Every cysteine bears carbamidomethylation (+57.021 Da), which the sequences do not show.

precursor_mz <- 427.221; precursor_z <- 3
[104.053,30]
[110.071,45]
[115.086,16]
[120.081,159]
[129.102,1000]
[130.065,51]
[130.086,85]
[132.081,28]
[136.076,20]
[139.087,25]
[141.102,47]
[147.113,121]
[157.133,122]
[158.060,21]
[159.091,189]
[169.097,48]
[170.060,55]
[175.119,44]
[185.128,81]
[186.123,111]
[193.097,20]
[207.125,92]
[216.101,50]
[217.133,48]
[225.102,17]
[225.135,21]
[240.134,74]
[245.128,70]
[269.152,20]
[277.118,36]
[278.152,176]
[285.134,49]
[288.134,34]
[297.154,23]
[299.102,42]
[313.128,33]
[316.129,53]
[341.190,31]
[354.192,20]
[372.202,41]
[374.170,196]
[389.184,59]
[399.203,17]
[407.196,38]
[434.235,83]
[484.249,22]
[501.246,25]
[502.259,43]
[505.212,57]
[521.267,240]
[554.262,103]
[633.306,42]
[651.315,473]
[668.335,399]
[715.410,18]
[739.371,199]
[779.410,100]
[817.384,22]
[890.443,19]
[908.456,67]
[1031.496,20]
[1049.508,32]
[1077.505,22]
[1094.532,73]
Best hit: GKWEKPFEMK
Estimated confidence: confident
Mods: none; Share of listed intensity explained: 58%; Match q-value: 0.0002
Peak assignments:
104.05: imm M
120.08: imm F
129.10: y1-H2O
130.09: y1-NH3
147.11: y1
159.09: imm W
169.10: b2-NH3
186.12: b2
278.15: y2
354.19: b3-H2O
372.20: b3
374.17: PFE internal
389.18: y3-H2O
407.20: y3
501.25: b4
505.21: PFEM internal
554.26: y4
633.31: y5-H2O
651.32: y5
779.41: y6
890.44: y7-H2O
908.46: y7
1077.51: y8-NH3
1094.53: y8

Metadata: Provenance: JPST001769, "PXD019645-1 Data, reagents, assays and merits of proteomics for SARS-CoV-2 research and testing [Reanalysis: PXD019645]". The protein sample was treated with trypsin for digestion. Instrument of acquisition: Orbitrap Fusion Lumos.